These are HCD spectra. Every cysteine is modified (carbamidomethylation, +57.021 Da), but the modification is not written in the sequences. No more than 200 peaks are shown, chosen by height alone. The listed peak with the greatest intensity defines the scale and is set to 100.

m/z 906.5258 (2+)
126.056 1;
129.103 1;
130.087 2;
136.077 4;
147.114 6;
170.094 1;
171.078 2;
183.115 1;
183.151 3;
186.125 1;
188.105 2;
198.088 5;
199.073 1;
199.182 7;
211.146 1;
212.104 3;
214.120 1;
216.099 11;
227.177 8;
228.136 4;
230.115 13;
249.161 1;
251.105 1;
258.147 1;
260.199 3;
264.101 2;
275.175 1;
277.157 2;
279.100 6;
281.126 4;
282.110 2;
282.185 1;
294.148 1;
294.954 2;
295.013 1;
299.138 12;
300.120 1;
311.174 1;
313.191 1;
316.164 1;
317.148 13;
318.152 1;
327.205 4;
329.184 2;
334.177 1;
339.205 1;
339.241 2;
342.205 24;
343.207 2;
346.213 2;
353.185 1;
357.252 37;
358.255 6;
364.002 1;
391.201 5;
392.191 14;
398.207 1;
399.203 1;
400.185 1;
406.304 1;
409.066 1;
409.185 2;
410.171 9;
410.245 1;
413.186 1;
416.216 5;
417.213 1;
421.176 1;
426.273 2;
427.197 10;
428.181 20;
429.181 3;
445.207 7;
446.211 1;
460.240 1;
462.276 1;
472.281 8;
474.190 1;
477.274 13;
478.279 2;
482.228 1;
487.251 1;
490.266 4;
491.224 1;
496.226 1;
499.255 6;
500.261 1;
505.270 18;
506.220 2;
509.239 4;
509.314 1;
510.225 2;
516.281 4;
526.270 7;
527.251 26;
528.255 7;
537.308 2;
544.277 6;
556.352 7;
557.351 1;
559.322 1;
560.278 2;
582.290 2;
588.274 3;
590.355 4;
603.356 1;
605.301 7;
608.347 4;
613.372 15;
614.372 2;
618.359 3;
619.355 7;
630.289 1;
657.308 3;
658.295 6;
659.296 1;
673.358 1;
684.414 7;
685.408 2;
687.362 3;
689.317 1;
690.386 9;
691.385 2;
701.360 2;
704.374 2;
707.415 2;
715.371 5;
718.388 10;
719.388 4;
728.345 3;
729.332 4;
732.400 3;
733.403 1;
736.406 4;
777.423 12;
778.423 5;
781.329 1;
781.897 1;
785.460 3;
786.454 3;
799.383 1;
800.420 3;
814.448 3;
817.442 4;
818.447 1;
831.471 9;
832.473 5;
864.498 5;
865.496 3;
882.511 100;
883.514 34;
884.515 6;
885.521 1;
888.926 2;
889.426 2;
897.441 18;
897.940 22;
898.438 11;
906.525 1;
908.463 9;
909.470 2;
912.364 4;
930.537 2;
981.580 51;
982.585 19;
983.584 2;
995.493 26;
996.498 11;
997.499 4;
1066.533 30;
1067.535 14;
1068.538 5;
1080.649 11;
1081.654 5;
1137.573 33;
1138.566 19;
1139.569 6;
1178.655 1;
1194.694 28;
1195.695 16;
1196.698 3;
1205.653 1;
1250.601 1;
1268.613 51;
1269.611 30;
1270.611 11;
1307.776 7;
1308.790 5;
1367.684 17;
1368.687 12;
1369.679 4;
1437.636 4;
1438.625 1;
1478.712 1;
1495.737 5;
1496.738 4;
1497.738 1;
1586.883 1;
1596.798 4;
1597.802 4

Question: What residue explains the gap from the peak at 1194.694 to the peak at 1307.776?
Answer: The spacing comes out at 113.082. That corresponds to leucine or isoleucine (L/I), residue mass 113.084.

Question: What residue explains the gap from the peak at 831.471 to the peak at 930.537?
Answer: The residue matching the gap of 99.066 is valine (V), residue mass 99.068.

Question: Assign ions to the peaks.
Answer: 147.11 is y1 +K, 275.18 is y2 +Q, 346.21 is y3 +A, 556.35 is y5 +PL, 613.37 is y6 +G, 684.41 is y7 +A, 785.46 is y8 +T, 882.51 is y9 +P, 981.58 is y10 +V, 1080.65 is y11 +V, 1194.69 is y12 +N, 1307.78 is y13 +I, 227.18 is b2 +IL, 342.21 is b3 +D, 505.27 is b4 +Y, 618.36 is b5 +I, 732.40 is b6 +N, 831.47 is b7 +V, 930.54 is b8 +V, 129.10 is y1-H2O, 130.09 is y1-NH3, 258.15 is y2-NH3, 329.18 is y3-NH3, 864.50 is y9-H2O, 715.37 is b6-NH3, 814.45 is b7-NH3, 199.18 is a2, 477.27 is a4, 906.53 is parent++, 212.10 is int(TAG-H2O), 230.12 is int(TAG), 282.19 is int(PLA), 313.19 is int(NVV), 327.21 is int(INV), 339.21 is int(AGPL), 391.20 is int(YIN), 410.25 is int(NVVP), 426.27 is int(INVV), 537.31 is int(PTAGPL), 136.08 is Imm-Y, 343.21 is b3 isotope, 478.28 is a4 isotope, 557.35 is y5 isotope, 614.37 is y6 isotope, 733.40 is b6 isotope, 832.47 is b7 isotope, 865.50 is y9-H2O isotope, 883.51 is y9 isotope, 884.52 is y9 2nd isotope, 885.52 is y9 3rd isotope, 982.59 is y10 isotope, 983.58 is y10 2nd isotope, 1081.65 is y11 isotope, 1195.70 is y12 isotope, 1196.70 is y12 2nd isotope, 1308.79 is y13 isotope

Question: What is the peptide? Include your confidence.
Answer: ILDYINVVPTAGPLAQK
Estimated probability: 99%